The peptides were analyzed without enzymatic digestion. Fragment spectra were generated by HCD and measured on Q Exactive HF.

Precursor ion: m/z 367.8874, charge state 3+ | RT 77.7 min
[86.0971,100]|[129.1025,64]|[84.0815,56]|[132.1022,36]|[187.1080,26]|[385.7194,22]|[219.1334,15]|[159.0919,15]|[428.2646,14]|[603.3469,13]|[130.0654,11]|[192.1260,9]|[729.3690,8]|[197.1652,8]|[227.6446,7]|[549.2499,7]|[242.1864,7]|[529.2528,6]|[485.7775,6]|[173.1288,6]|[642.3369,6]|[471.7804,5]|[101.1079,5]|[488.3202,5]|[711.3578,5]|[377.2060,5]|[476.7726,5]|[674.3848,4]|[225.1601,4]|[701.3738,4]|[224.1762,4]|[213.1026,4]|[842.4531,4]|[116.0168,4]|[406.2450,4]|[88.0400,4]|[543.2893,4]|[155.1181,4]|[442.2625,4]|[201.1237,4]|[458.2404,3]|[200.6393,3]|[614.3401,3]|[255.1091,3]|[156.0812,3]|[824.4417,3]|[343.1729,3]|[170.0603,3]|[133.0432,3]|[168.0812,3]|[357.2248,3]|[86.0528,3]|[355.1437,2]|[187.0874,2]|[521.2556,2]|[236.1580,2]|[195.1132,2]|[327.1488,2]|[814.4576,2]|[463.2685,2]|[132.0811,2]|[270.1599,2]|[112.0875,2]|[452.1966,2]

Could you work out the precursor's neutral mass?
1100.640 Da, calculated as (m/z − 1.00728) × 3.

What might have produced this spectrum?
KLWADRISL (prob. 0.99)

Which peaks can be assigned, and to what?
132.10 y(1) +L | 219.13 y(2) +S | 488.32 y(4) +RI | 603.35 y(5) +D | 674.38 y(6) +A | 242.19 b(2) +KL | 428.26 b(3) +W | 385.72 b(6)^2 +ADR | 442.26 b(7)^2 +I | 485.78 b(8)^2 +S | 201.12 y(2)-18 | 842.45 y(7)-18 | 224.18 b(2)-18 | 225.16 b(2)-17 | 377.21 b(6)-17^2 | 476.77 b(8)-18^2 | 101.11 a(1) | 343.17 internal-ADR | 357.22 internal-RIS | 529.25 internal-WADR | 84.08 imm(K-17) | 86.10 imm(L/I) | 88.04 imm(D) | 112.09 imm(R-17) | 159.09 imm(W)

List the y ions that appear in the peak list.
y1, y2, y4, y5 and y6.

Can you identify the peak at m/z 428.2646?
m/z 428.2646 represents b(3), namely the first 3 residues (KLW), charge 1+.

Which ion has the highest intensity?
The peak at m/z 86.0971 belongs to imm(L/I), i.e. the immonium ion of leucine or isoleucine.

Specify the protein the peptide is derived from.
Trafficking protein particle complex subunit 11 (TRAPPC11, Q7Z392), residues 563 to 571.